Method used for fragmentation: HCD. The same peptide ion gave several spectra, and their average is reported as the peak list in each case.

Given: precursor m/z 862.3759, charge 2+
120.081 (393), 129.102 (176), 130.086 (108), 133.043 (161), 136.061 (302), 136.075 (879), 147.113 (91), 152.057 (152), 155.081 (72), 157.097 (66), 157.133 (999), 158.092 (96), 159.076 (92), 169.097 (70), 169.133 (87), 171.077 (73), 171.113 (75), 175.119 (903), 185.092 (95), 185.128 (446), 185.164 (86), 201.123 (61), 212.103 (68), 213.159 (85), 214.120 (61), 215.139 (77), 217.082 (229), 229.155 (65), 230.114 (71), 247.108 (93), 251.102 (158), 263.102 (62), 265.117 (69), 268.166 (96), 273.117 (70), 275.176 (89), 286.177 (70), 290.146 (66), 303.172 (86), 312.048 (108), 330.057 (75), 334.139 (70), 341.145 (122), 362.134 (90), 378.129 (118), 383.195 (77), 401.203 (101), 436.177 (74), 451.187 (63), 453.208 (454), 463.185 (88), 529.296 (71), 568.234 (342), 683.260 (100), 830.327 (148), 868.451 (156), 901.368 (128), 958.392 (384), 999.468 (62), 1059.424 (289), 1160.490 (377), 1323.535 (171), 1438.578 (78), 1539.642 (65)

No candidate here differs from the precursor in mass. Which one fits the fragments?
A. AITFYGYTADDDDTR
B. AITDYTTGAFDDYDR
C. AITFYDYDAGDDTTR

Best fit: B
Totals of matched b and y ions: 5 for A, 17 for B and 5 for C.

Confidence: 0.99
Peak labels:
mz,ion
120.081,imm F
136.075,imm Y
157.133,a2
158.092,y1-NH3
159.076,internal-TG
175.119,y1
185.128,b2
212.103,internal-TGA-H2O
215.139,internal-IT
217.082,internal-TD
230.114,internal-TGA
247.108,internal-YT-H2O
263.102,internal-FD
265.117,internal-YT
268.166,b3-H2O
273.117,y2-NH3
286.177,b3
290.146,y2
334.139,internal-AFD
378.129,internal-FDD
383.195,b4-H2O
401.203,b4
436.177,y3-NH3
451.187,y7 2+
453.208,y3
568.234,y4
683.260,y5
830.327,y6
901.368,y7
958.392,y8
1059.424,y9
1160.490,y10
1323.535,y11
1438.578,y12
1539.642,y13